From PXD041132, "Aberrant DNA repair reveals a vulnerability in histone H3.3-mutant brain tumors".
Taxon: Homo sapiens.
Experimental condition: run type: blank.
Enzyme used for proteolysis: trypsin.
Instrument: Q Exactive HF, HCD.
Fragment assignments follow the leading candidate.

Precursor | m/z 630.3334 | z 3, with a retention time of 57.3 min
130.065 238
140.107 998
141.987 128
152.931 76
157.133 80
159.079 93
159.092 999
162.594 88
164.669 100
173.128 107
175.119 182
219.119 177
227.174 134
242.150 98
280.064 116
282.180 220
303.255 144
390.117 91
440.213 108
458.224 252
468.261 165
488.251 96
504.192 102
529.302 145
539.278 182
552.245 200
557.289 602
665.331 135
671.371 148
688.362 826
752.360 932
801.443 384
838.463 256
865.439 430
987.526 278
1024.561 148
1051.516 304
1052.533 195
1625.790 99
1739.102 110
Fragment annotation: [(157.133, "a1"), (159.092, "W immonium"), (175.119, "y1"), (242.150, "b2"), (282.180, "internal-PK(prop)"), (440.213, "b4-H2O"), (458.224, "b4"), (468.261, "internal-PK(prop)W"), (539.278, "b5-H2O"), (552.245, "y4"), (557.289, "b5"), (665.331, "y5"), (688.362, "y6-CH4SO"), (752.360, "y6"), (801.443, "y7-CH4SO"), (838.463, "b7"), (865.439, "y7"), (987.526, "y8-CH4SO"), (1024.561, "b8"), (1051.516, "y8")]
Candidates:
- (prop)-KGTDVPK(prop)WISIM(ox)TER 70%
- K(prop)GTDVPK(prop)WISIM(ox)TER 20%
Positional isomers that this scan does not fully resolve.
Measured neutral mass: 1887.978 Da